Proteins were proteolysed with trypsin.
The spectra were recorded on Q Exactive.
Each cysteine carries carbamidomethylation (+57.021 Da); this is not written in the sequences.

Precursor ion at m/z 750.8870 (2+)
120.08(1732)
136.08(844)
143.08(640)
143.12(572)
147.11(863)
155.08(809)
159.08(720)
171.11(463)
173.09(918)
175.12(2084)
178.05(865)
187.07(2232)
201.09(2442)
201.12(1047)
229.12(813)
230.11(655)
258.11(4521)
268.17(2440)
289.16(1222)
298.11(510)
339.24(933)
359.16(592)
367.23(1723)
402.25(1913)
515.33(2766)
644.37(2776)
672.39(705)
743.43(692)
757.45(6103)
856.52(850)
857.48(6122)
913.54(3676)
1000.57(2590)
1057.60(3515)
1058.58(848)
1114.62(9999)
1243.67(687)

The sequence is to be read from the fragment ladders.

A precursor at m/z 750.8870 with charge 2+ means a neutral mass of 1499.759 Da.

y ladder from the C-terminus, baseline water + proton = 19.018:
y1 175.12: +156.10 = R
y2 289.16: +114.04 = N
y3 402.25: +113.09 = L/I
y4 515.33: +113.08 = L/I
y5 644.37: +129.04 = E
y6 757.45: +113.08 = L/I
y7 856.52: +99.07 = V
y8 913.54: +57.02 = G
y9 1000.57: +87.03 = S
y10 1057.60: +57.03 = G
y11 1114.62: +57.02 = G
y12 1243.67: +129.05 = E
MH+ exceeds the last y ion by 257.10, corresponding to perhaps A + W, or C(+57.02) + P, or E + Q (order unknown)

With a proton (1.007) as the starting point, the b ladder from the N-terminus reads:
b ion 187.07: +186.06 = perhaps W, or A + D, or E + G (order unknown)
b ion 258.11: +71.04 = A

These steps get as far as <186.06>AEGGSGVLELLNR, leaving the gaps open. I and L are not distinguished.

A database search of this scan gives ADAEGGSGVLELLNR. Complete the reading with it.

Gap 186.06 -> AD (186.064)
Peptide mass: 1499.758 Da (calculated).

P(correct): 0.99
Annotated peaks:
175.12 y(1)
289.16 y(2)
402.25 y(3)
515.33 y(4)
644.37 y(5)
757.45 y(6)
856.52 y(7)
913.54 y(8)
1000.57 y(9)
1057.60 y(10)
1114.62 y(11)
1243.67 y(12)
187.07 b(2)
258.11 b(3)
159.08 a(2)
230.11 a(3)
173.09 internal AE-CO
201.09 internal AE